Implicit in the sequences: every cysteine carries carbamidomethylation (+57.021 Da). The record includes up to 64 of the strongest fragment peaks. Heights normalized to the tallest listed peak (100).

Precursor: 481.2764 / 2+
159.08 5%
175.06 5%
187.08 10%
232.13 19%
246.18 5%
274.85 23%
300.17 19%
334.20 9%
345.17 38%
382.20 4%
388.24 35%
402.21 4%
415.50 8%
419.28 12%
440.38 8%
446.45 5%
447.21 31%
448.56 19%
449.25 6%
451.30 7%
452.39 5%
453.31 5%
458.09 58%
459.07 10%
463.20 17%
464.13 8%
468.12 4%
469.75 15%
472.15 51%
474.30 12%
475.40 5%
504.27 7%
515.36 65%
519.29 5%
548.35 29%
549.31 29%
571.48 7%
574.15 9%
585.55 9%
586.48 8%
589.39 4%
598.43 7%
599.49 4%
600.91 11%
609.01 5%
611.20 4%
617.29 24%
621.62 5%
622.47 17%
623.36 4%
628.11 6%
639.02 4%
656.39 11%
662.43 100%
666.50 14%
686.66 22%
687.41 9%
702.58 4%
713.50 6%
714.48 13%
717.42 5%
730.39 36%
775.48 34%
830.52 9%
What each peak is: y1 at 175.06, y2 at 232.13, y3 at 345.17, y5 at 515.36, y6 at 662.43, y7 at 775.48, y7(2+) at 388.24, b2 at 187.08, b3 at 300.17, b4 at 447.21, b5 at 504.27, b6 at 617.29, b7 at 730.39, a2 at 159.08, precursor-H2O(2+) at 472.15
Leading candidate: GEIFGLLGR
Reliability: very strong
Alternative assignments: n/a
Modified residues: none; Chemical formula: C44H72N12O12; Monoisotopic mass: 960.5393 Da; Error: -1.1 ppm; Share of listed intensity explained: 48%; Organism: Bacillus subtilis; Neutral mass: 960.538 Da; Order not shown by the fragments: G1-E2

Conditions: Material from Bacillus subtilis subsp. subtilis str. 168 was analysed. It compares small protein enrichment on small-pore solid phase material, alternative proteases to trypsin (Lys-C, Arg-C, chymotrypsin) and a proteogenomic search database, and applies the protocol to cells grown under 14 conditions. The sample: strain: 168 trp+; material: cells; extract: trypsin digest; method: LTQ Orbitrap Elite, CID. The protease here was trypsin. Fragmentation was done with CID. Fragment masses are of low resolution, good to about 0.5 m/z.